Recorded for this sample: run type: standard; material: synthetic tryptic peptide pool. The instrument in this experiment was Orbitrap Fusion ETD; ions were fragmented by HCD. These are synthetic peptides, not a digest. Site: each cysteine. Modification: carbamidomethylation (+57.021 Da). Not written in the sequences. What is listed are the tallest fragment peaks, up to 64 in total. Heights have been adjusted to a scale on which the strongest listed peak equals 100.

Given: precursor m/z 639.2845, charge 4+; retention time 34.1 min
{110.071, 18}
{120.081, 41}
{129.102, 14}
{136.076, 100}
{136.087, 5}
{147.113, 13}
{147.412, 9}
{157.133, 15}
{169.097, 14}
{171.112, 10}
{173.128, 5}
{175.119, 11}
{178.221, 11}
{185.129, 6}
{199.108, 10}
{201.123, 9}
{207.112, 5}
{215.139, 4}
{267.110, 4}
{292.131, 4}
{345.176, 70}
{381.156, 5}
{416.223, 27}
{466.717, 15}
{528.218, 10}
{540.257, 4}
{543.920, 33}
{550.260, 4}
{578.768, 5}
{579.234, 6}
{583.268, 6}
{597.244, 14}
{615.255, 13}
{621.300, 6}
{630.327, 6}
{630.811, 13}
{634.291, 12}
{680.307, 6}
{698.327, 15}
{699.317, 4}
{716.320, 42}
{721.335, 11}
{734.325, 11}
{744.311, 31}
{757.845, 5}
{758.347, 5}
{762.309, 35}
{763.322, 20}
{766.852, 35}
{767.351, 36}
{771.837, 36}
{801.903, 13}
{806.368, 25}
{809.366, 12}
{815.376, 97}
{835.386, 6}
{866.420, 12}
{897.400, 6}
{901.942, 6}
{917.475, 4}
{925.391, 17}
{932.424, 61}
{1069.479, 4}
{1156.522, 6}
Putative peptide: EHNFSFYPTFQSHPNSSMPGSR (confident)
Precursor error: -1.7 ppm
Matched intensity: 71%
Bonds covered: 16 of 21
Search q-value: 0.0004
Neutral mass: 2553.109 Da
Stretches of unproven order: E1-H2, F10-Q11, S17-M18, P19-S21
Annotated peaks:
y1: 175.12
y4: 416.22
y6: 634.29
y7: 721.34
y8: 835.39
y9: 932.42
y9(2+): 466.72
y10: 1069.48
y11: 1156.52
y11(2+): 578.77
y13(2+): 716.32
y14(2+): 766.85
y15(2+): 815.38
y15(3+): 543.92
y20(3+): 763.32
b2: 267.11
b3: 381.16
b4: 528.22
b5: 615.26
b6: 762.31
b7: 925.39
y14-H2O(2+): 757.85
y14-NH3(2+): 758.35
y15-H2O(2+): 806.37
b5-H2O: 597.24
b6-H2O: 744.31
b12-H2O(2+): 734.33
a7: 897.40
int(PT-CO): 171.11
int(PT): 199.11
int(PTFQSH): 698.33
imm H: 110.07
imm F: 120.08
imm Y: 136.08
y14(2+) iso1: 767.35